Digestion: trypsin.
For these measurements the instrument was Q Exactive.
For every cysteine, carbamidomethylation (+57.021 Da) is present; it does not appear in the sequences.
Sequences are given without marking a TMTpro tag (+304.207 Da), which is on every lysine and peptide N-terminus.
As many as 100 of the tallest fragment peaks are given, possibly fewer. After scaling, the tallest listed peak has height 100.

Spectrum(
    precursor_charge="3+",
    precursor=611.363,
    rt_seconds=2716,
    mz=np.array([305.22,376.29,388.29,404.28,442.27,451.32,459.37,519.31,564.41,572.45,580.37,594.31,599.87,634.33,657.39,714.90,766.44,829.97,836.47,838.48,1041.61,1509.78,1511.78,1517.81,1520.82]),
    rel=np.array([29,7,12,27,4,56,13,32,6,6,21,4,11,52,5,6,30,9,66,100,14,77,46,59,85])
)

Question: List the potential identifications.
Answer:
  VDDKWEK (prob. 99%)

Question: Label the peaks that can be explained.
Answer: 451.32: y1; 634.33: b3; 519.31: b2; 766.44: y3; 404.28: b1; 580.37: y2; 599.87: y4++; 376.29: a1; 714.90: y6++; 657.39: y5++

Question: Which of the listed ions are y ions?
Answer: y1, y2, y3, y4, y5 and y6.

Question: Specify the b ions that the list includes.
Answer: b1, b2 and b3.

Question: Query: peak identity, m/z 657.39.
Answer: m/z 657.39 is labelled y5++, which refers to the last 5 residues (DKWEK), charge 2+.

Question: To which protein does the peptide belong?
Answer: Vacuolar protein sorting-associated protein 35 (VPS35, Q96QK1), residues 549 to 555.